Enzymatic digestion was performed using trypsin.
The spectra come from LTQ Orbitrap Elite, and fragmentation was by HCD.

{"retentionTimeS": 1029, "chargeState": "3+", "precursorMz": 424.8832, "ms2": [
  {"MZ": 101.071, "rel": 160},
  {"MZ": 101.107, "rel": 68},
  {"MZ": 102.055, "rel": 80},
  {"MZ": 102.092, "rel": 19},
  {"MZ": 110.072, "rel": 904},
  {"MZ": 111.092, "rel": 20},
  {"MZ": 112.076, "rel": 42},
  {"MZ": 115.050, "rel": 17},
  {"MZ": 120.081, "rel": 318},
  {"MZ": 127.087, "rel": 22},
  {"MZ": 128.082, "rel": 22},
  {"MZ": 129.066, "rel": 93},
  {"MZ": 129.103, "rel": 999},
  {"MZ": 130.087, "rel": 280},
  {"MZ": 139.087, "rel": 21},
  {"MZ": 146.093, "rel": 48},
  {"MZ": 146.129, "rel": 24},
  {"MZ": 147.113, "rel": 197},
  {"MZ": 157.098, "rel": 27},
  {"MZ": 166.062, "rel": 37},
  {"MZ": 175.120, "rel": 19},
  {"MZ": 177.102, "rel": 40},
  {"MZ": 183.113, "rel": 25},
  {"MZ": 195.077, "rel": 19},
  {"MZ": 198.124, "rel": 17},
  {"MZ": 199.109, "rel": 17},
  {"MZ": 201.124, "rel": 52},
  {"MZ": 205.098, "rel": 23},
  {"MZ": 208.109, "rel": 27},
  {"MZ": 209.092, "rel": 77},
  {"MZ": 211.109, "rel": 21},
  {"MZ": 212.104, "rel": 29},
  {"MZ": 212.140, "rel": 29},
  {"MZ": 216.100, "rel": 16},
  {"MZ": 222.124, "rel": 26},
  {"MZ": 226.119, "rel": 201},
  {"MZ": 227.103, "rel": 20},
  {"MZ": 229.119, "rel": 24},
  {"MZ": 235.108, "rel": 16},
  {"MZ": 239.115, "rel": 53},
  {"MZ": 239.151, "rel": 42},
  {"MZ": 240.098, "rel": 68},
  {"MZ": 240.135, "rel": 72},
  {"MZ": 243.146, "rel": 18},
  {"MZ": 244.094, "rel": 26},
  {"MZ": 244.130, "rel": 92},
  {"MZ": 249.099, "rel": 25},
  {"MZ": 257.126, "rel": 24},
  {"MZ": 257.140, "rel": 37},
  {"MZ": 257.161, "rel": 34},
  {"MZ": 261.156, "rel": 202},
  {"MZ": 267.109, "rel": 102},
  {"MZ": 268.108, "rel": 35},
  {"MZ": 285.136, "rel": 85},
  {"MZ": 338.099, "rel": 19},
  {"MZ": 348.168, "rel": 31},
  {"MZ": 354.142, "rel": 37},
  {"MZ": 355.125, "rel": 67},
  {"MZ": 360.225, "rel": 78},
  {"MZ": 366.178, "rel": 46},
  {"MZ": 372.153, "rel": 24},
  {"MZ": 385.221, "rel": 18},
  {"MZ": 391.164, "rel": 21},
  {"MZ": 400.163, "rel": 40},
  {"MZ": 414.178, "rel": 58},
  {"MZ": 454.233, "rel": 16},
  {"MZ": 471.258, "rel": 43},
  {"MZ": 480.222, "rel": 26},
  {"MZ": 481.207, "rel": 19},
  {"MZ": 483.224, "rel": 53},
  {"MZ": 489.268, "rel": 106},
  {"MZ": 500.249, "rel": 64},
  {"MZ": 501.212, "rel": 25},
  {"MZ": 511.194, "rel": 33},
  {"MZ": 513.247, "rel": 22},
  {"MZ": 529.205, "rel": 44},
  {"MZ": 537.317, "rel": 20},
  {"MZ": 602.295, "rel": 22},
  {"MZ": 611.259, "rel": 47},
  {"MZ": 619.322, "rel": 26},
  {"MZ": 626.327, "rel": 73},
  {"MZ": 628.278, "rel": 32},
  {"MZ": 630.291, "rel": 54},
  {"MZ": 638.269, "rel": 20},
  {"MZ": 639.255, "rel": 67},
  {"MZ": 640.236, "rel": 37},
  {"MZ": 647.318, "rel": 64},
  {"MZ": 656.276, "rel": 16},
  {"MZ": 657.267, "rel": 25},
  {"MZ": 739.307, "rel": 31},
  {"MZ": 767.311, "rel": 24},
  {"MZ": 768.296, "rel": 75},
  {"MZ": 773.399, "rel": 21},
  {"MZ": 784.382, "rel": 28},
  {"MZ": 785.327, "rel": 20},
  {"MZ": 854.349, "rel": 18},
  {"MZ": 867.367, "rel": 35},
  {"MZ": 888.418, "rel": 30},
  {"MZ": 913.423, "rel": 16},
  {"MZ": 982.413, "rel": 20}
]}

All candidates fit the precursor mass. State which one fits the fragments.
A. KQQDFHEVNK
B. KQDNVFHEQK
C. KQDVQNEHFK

Option A. Matching the b and y ions to the spectrum gives 13 for A, 2 for B and 3 for C.

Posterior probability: 0.99
Fragment assignments:
- immonium Q, 101.071
- a1, 101.107
- immonium E, 102.055
- immonium H, 110.072
- b2-H2O++, 120.081
- y1-H2O, 129.103
- y1-NH3, 130.087
- y1, 147.113
- int. EV-CO, 201.124
- int. EV-H2O, 211.109
- int. QD-CO, 216.100
- int. EV, 229.119
- int. HE-CO, 239.115
- b2-H2O, 239.151
- b2-NH3, 240.135
- y2-H2O, 243.146
- int. QD, 244.094
- y2-NH3, 244.130
- int. HE-H2O, 249.099
- int. QQ, 257.126
- int. FH-CO, 257.140
- b2, 257.161
- y2, 261.156
- int. HE, 267.109
- int. FH, 285.136
- int. HEV-H2O, 348.168
- y3, 360.225
- int. HEV, 366.178
- int. QQD, 372.153
- b3, 385.221
- int. QDF, 391.164
- int. DFH, 400.163
- int. FHE, 414.178
- y4-H2O, 471.258
- int. HEVN, 480.222
- b4-NH3, 483.224
- y4, 489.268
- b4, 500.249
- int. FHEV, 513.247
- int. DFHE, 529.205
- a5, 619.322
- y5, 626.327
- b5-NH3, 630.291
- b5, 647.318
- y6, 773.399
- b6, 784.382
- y7, 888.418
- b7, 913.423